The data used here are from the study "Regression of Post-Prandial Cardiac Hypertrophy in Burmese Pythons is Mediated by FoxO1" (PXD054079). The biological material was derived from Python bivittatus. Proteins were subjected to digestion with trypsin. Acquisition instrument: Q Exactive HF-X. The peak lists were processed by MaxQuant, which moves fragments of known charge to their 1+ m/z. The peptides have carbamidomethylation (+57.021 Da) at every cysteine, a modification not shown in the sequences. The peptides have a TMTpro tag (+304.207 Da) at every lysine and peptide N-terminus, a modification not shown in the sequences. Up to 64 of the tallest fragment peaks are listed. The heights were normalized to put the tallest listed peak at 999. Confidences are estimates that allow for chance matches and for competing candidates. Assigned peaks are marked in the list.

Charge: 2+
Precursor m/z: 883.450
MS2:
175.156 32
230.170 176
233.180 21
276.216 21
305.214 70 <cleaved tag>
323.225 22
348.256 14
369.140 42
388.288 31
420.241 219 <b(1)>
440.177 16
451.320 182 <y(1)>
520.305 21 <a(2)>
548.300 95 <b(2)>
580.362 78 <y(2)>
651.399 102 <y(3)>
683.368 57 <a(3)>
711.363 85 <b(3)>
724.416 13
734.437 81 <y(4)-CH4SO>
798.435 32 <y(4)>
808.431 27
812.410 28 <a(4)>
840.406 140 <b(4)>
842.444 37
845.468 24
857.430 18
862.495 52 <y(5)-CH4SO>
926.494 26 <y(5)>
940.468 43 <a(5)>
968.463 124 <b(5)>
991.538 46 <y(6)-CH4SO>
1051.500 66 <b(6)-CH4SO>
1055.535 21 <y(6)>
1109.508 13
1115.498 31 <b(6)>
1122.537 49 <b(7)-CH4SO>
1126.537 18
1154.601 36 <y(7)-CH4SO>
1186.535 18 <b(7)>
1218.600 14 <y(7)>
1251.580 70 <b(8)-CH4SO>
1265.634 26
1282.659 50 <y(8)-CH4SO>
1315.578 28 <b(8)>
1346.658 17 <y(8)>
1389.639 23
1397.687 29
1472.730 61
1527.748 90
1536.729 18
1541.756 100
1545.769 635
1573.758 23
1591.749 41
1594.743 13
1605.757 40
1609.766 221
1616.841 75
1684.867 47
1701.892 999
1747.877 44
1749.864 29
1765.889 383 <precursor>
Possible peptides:
1. DQYEQM(+15.99)AEK: secure, 99%
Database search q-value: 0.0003; Protein match: Keratin, type I cytoskeletal 16 (KRT16, P08779); Protein positions: 291-299; Neutral mass: 1764.885 Da; Order not shown by the fragments: none